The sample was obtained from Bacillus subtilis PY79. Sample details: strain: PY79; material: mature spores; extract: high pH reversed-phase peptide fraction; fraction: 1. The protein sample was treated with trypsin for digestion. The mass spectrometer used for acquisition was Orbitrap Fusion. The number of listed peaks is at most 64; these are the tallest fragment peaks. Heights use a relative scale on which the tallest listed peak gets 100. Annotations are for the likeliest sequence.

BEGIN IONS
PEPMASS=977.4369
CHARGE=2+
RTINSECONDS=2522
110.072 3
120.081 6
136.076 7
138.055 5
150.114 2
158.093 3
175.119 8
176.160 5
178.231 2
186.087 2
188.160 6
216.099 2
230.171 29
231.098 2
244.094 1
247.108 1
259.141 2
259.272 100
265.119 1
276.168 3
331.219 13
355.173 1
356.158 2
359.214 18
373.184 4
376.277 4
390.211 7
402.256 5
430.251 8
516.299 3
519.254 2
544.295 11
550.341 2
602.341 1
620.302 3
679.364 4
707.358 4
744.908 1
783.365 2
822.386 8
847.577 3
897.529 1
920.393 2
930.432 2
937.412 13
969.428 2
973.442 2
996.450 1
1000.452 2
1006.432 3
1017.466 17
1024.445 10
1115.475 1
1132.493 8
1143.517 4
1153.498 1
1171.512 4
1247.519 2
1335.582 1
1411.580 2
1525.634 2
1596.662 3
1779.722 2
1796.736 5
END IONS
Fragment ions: 120.08 -> imm F, 136.08 -> imm Y, 158.09 -> y1-NH3, 175.12 -> y1, 186.09 -> int. AN, 216.10 -> int. NT, 230.17 -> cleaved tag, 231.10 -> int. TE, 244.09 -> int. EN, 247.11 -> int. YT-H2O, 259.14 -> y2-NH3, 265.12 -> int. YT, 276.17 -> y2, 331.22 -> a1, 359.21 -> b1, 373.18 -> y3-NH3, 390.21 -> y3, 402.26 -> a2, 430.25 -> b2, 516.30 -> a3, 519.25 -> y4, 544.30 -> b3, 620.30 -> y5, 679.36 -> a4, 707.36 -> b4, 783.37 -> y6, 822.39 -> b5, 920.39 -> b6-NH3, 930.43 -> y7, 937.41 -> b6, 996.45 -> a7, 1006.43 -> b7-H2O, 1017.47 -> y8, 1024.45 -> b7, 1115.48 -> y9-NH3, 1132.49 -> y9, 1143.52 -> a8, 1153.50 -> b8-H2O, 1171.51 -> b8, 1247.52 -> y10
Assignment: [+229.1629]-EANYDDSFYTENTR
ID confidence: 0.99
Elemental formula: C81[13C]4H121N20[15N]O32
Calculated monoisotopic mass: 1952.8591 Da
Explained intensity: 59%
Bond coverage: 13 of 13
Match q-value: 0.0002
Species: Bacillus subtilis